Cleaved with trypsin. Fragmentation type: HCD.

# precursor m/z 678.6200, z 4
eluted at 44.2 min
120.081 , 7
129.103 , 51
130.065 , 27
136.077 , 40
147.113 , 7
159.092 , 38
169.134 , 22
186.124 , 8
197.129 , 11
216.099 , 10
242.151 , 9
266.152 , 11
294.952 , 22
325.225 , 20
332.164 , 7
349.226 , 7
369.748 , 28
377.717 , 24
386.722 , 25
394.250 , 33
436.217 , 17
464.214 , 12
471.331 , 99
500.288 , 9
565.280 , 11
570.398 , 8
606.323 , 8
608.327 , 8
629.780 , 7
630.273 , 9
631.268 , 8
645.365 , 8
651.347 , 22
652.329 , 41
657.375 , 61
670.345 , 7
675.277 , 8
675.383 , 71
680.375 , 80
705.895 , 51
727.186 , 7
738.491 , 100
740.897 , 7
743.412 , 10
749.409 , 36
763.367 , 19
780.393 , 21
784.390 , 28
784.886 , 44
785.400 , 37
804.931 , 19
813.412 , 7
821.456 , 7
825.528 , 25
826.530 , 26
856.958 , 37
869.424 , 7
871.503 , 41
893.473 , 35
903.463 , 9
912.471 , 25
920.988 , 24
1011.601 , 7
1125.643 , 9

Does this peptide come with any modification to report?
No, none.

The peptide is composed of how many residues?
The peptide has 26 residues.

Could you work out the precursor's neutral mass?
2710.451 Da, from (m/z − 1.00728) × 4.

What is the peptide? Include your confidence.
KPPAPPSPVQSQSPSTNWSPAVPVKK (0.99)

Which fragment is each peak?
- 129.103: y1-H2O
- 147.113: y1
- 159.092: immonium W
- 169.134: PV-CO internal
- 197.129: PV internal
- 216.099: QS internal
- 266.152: PPA internal
- 325.225: PVK internal
- 369.748: y7++
- 377.717: b8-H2O++
- 386.722: b8++
- 394.250: b4
- 471.331: y4
- 500.288: b10++
- 570.398: y5
- 606.323: PPSPVQ internal
- 651.347: b13++
- 657.375: y12++
- 675.383: b7
- 705.895: y13++
- 738.491: y7
- 740.897: y14-NH3++
- 749.409: y14++
- 785.400: b16-NH3++
- 804.931: y15-NH3++
- 825.528: y8
- 826.530: y8 isotope
- 856.958: y16++
- 871.503: b9
- 912.471: y17-NH3++
- 920.988: y17++
- 1011.601: y9
- 1125.643: y10

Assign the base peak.
m/z: 738.491 | Ion: y7 | Description: the last 7 residues (PAVPVKK), charge 1+